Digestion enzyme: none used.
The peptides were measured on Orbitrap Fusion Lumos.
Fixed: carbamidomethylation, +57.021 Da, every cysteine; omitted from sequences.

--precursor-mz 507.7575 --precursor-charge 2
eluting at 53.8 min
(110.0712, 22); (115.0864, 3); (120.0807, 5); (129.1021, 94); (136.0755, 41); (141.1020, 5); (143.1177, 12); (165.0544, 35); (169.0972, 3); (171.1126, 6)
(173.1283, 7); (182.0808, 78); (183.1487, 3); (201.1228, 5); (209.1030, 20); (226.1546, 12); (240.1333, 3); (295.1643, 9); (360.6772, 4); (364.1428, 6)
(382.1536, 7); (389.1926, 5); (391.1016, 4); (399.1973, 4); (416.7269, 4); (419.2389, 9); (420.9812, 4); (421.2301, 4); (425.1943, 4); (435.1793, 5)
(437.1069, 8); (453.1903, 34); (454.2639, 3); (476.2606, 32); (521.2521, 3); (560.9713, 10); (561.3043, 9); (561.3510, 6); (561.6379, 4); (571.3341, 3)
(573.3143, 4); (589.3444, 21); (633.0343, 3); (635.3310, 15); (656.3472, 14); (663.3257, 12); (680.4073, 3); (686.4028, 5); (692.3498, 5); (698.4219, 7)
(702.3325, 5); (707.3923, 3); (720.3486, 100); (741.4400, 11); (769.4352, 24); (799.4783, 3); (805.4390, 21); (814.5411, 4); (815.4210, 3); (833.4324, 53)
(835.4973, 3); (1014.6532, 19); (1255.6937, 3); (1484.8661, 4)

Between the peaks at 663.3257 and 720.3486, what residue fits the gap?
Observed 57.0229, residue mass 57.0215, matched to glycine (G).

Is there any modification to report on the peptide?
The answer is yes: oxidation on M1.

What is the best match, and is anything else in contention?
M(ox)PHAPIGLY (confidence 0.99)

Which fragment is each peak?
imm. H 110.07, imm. Y 136.08, internal AP-CO 141.10, internal IG-CO 143.12, internal AP 169.10, internal IG 171.11, y1 182.08, internal HA 209.10, y2 295.16, b7 2+ 360.68, b3-H2O 364.14, b3 382.15, b4-CH4SO 389.19, internal HAPI 419.24, a4 425.19, b4-H2O 435.18, b4 453.19, internal PHAPIG 573.31, a6 635.33, b7-CH4SO 656.35, b6 663.33, a7 692.35, b7-H2O 702.33, b7 720.35, b8-CH4SO 769.44, a8 805.44, b8-H2O 815.42, b8 833.43

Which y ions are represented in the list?
y1 and y2.

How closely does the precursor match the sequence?
Computed m/z 507.7575, giving 0.0 ppm error.

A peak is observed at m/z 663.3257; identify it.
At m/z 663.3257: b6, corresponding to the first 6 residues (MPHAPI), charge 1+.

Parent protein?
Dual specificity protein phosphatase 14 (DUSP14, O95147, Homo sapiens), residues 81 to 89.